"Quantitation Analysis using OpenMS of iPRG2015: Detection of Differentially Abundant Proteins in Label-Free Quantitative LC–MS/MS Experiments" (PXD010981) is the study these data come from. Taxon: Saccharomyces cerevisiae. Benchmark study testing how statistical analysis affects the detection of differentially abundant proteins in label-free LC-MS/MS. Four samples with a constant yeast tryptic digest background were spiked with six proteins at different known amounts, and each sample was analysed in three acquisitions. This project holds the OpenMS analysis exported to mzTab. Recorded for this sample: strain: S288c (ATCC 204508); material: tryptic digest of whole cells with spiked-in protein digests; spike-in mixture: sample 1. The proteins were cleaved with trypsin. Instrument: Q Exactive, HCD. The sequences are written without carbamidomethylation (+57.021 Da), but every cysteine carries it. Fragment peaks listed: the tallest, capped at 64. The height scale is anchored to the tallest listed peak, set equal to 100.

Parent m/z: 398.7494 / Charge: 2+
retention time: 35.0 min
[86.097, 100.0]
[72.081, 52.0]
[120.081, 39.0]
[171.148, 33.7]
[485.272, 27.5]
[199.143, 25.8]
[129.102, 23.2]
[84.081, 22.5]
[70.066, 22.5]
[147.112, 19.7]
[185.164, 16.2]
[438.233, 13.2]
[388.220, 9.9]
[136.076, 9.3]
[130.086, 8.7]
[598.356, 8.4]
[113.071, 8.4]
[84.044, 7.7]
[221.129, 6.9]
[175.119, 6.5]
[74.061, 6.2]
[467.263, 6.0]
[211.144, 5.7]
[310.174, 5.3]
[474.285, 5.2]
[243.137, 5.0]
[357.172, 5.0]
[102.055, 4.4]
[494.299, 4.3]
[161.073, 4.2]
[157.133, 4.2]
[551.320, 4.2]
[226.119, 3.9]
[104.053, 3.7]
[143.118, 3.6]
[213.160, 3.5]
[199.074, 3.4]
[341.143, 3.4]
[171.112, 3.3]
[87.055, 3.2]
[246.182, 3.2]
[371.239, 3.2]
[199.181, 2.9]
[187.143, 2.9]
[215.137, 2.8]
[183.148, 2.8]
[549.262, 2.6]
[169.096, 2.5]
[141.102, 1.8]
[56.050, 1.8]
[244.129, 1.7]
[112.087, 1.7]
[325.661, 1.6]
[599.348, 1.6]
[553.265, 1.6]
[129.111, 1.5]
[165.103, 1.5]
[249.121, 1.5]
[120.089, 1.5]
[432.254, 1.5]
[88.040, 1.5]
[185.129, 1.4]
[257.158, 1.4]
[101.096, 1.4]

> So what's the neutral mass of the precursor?
First m/z − 1.00728, then × 2: 795.484 Da.

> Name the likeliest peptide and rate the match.
VVIPPGSK
ID confidence: 0.90

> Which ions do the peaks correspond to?
70.066 is imm. P | 72.081 is imm. V | 84.081 is imm. K-17 | 86.097 is imm. L/I | 129.102 is y1-18 | 130.086 is y1-17 | 147.112 is y1 | 171.148 is a2 | 183.148 is internal-IP-28 | 185.164 is internal-VI-28 | 199.143 is b2 | 211.144 is internal-IP | 213.160 is internal-VI | 243.137 is y5^2 | 388.220 is y4 | 467.263 is y5-18 | 485.272 is y5 | 598.356 is y6